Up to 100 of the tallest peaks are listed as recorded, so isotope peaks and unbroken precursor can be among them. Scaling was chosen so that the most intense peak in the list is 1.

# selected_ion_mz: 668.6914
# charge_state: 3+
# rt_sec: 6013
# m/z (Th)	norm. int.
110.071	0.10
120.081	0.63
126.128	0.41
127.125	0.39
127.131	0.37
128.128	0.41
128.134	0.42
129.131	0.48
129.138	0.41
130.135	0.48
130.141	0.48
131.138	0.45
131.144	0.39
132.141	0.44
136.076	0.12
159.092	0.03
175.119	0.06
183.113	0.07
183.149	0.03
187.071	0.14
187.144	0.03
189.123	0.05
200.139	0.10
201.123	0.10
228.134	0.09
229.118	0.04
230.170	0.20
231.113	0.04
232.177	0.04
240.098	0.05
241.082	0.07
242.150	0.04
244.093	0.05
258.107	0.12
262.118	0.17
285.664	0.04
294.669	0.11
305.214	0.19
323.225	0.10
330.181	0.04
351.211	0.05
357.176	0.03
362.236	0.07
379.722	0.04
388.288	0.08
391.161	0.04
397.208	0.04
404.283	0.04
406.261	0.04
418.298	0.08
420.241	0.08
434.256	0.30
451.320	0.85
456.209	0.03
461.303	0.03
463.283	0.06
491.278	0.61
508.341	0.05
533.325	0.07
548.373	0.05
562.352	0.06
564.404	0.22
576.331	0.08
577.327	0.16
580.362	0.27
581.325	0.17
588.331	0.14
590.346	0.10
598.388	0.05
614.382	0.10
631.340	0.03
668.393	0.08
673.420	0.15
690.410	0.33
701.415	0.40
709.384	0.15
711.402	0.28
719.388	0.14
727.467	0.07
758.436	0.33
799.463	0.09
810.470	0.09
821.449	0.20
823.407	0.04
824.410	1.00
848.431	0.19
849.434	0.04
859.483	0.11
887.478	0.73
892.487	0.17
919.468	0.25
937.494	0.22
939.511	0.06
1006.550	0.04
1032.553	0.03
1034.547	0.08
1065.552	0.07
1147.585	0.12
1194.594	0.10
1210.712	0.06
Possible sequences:
#1 [+304.2071]-EFQDLQEVMEK[+304.2071]: 99%
Modifications: a TMTpro tag on the N-terminus and a TMTpro tag on K11
Formula: C76[13C]14H144N16[15N]4O28S
Intensity explained: 55%
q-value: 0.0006
Observed mass: 2003.052 Da
Fragment matches: 120.08 -> Imm-F; 126.13 -> reporter; 127.13 -> reporter; 127.13 -> reporter; 128.13 -> reporter; 128.13 -> reporter; 129.13 -> reporter; 129.14 -> reporter; 130.14 -> reporter; 130.14 -> reporter; 131.14 -> reporter; 131.14 -> reporter; 132.14 -> reporter; 305.21 -> tag ion; 357.18 -> internal-QDL; 391.16 -> internal-FQD; 406.26 -> a1; 434.26 -> b1; 451.32 -> y1; 562.35 -> y2-H2O; 580.36 -> y2; 581.33 -> b2; 709.38 -> b3; 711.40 -> y3; 810.47 -> y4; 824.41 -> b4; 937.49 -> b5; 939.51 -> y5; 1065.55 -> b6; 1194.59 -> b7
Likely interfering peptide: [+304.2071]-DLGEEALNEYLK[+304.2071] (3+, m/z 668.04): 533.33 -> b2; 564.40 -> y2; 590.35 -> b3; 719.39 -> b4; 727.47 -> y3; 848.43 -> b5; 919.47 -> b6; 1032.55 -> b7

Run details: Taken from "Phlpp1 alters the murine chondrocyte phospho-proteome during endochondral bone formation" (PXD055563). The sample was taken from Mus musculus. Sample conditions: material: chondrocytes; extract: total protein (unenriched); fraction: 08. Digestion enzyme: trypsin. Spectra were acquired on Orbitrap Fusion Lumos.